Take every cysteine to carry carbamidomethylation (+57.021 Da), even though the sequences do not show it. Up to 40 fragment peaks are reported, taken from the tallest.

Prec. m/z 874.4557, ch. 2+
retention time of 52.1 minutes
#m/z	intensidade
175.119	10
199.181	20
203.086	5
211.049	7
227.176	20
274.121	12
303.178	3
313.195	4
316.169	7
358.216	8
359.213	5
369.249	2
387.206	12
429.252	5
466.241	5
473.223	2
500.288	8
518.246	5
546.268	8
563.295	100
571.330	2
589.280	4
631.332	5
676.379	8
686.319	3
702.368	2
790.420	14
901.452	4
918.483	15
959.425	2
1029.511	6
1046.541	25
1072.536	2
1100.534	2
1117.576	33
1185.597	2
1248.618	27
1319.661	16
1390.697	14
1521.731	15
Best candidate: IIMAAMAQQNIPYQR
Estimated confidence: 99%
Modified residues: none | Elemental formula: C76H126N22O21S2 | Monoisotopic mass: 1746.8909 Da | Intensity explained: 91% | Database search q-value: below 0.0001 | Source protein: DUF4167 domain-containing protein (BruAb1_1844, Q57B26) | Protein's organism: Brucella abortus | Neutral mass: 1746.897 Da
What each peak is:
- 175.12: y1
- 199.18: a2
- 203.09: int. MA
- 227.18: b2
- 274.12: int. MAA
- 303.18: y2
- 316.17: int. IMA
- 358.22: b3
- 387.21: int. IMAA
- 429.25: b4
- 466.24: y3
- 500.29: b5
- 546.27: y4-NH3
- 563.30: y4
- 631.33: b6
- 676.38: y5
- 702.37: b7
- 790.42: y6
- 901.45: y7-NH3
- 918.48: y7
- 1029.51: y8-NH3
- 1046.54: y8
- 1072.54: b10
- 1117.58: y9
- 1248.62: y10
- 1319.66: y11
- 1390.70: y12
- 1521.73: y13

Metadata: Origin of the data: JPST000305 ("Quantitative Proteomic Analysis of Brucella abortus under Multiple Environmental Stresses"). Organism: Brucella abortus. Sample details: strain: 104-M; material: cells. Digested with trypsin. The data come from Q Exactive.